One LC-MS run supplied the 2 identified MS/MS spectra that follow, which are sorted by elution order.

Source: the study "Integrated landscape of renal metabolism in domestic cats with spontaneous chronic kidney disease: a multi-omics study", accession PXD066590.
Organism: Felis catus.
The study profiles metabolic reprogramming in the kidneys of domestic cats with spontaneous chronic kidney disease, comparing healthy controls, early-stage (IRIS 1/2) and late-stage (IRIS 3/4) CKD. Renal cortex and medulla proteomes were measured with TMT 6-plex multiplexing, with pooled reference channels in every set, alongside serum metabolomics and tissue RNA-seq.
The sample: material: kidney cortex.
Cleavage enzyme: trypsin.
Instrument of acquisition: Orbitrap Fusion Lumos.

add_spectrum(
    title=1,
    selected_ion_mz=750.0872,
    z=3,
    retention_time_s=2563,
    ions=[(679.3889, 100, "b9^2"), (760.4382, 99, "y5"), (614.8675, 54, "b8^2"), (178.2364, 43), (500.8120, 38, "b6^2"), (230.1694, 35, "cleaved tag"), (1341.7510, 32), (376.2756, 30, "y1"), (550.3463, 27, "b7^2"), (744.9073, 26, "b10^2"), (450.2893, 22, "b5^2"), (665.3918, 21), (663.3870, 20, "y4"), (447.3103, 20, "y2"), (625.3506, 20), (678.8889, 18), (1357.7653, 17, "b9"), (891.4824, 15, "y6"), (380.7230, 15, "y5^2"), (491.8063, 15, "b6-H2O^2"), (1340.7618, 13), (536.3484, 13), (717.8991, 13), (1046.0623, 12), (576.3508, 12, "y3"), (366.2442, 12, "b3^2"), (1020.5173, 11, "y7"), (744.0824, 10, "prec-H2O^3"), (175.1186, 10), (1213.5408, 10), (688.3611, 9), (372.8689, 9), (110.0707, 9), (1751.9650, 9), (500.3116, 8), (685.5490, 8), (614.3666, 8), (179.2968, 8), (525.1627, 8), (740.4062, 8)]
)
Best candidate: [+229.1629]-SK[+229.1629]GPATVEEMPSEAK[+229.1629], confident, 99%

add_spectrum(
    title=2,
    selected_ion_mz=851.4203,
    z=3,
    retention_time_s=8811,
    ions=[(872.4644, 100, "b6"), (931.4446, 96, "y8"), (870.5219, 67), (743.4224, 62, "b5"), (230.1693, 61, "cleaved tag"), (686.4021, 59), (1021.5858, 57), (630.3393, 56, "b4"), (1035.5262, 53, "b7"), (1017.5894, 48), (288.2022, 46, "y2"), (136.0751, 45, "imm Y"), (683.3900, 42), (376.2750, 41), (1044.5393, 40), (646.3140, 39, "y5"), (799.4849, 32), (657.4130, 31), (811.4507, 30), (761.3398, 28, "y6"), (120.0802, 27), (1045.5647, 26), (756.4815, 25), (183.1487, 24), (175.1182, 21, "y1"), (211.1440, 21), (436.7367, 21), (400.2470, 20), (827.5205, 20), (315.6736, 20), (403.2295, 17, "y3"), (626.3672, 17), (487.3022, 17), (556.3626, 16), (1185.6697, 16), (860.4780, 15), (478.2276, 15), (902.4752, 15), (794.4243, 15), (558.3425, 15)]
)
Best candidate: [+229.1629]-SNQALEYC[+57.0215]AELLGLDQDDLR, confident, 99%
Probably co-isolated: [+229.1629]-LVNTVAGC[+57.0215]ADDALAGLVAC[+57.0215]NPNLHLLQGHR (4+), giving b3 556.3626, b4 657.4130, b5 756.4815, b6 827.5205, y7 860.4780